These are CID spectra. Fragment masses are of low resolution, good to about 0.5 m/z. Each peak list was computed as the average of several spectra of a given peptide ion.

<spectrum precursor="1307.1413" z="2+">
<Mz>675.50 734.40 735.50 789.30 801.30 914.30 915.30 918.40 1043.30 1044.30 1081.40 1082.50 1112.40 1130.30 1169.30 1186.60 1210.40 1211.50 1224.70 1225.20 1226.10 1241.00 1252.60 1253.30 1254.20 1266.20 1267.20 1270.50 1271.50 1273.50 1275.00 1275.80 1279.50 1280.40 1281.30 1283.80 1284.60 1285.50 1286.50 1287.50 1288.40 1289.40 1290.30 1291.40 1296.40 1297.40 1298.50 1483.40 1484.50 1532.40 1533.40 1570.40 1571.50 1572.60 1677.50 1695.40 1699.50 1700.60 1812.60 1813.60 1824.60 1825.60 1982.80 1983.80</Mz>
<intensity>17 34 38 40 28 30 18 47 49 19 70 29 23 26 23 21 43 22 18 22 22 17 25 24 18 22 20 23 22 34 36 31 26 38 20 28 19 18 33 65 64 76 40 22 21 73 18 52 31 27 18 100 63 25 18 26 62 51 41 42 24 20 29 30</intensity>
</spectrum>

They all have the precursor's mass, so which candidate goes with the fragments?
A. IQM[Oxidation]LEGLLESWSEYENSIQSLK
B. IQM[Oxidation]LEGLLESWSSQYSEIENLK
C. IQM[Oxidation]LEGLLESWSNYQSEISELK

Choice A, IQM[Oxidation]LEGLLESWSEYENSIQSLK.

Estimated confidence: 99%
What each peak is:
789.30  y7
801.30  b7
914.30  b8
915.30  b8+i
918.40  y8
1043.30  b9
1044.30  b9+i
1081.40  y9
1082.50  y9+i
1112.40  b10-H2O
1130.30  b10
1186.60  y20(2+)
1210.40  y10
1211.50  y10+i
1279.50  y11-H2O
1297.40  y11
1298.50  y11+i
1483.40  y12
1484.50  y12+i
1532.40  b13
1533.40  b13+i
1570.40  y13
1571.50  y13+i
1677.50  b14-H2O
1695.40  b14
1699.50  y14
1700.60  y14+i
1812.60  y15
1813.60  y15+i
1824.60  b15
1825.60  b15+i
1982.80  y17
1983.80  y17+i